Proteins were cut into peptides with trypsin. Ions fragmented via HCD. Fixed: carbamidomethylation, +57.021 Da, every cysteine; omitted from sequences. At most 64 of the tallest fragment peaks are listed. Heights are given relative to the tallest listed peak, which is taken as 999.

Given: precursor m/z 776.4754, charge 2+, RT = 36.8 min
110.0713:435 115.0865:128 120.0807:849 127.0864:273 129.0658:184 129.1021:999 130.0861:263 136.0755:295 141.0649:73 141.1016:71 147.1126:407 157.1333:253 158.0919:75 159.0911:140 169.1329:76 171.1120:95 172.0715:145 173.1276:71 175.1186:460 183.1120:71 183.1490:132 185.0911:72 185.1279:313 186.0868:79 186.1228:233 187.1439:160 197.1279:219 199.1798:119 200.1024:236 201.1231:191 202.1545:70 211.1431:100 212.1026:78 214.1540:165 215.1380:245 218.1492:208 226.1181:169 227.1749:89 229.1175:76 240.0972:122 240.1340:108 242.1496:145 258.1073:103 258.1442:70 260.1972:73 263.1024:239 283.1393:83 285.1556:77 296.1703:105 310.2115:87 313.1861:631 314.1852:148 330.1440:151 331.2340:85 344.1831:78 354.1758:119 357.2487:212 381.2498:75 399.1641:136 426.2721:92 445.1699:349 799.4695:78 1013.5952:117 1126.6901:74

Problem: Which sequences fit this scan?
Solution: LAQLITLEQGKPLK [99%]

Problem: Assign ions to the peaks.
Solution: 129.1021 y(1)-H2O+; 130.0861 y(1)-NH3+; 147.1126 y(1)+; 157.1333 a(2)+; 185.1279 b(2)+; 260.1972 y(2)+; 313.1861 b(3)+; 344.1831 internal TLE; 357.2487 y(3)+; 426.2721 b(4)+; 799.4695 y(7)+; 1013.5952 y(9)+; 1126.6901 y(10)+

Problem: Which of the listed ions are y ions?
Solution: y1, y2, y3, y7, y9 and y10.

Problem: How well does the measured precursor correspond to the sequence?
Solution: We calculate m/z 776.4771, so the error is -2.1 ppm.

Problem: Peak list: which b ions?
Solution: b2, b3 and b4.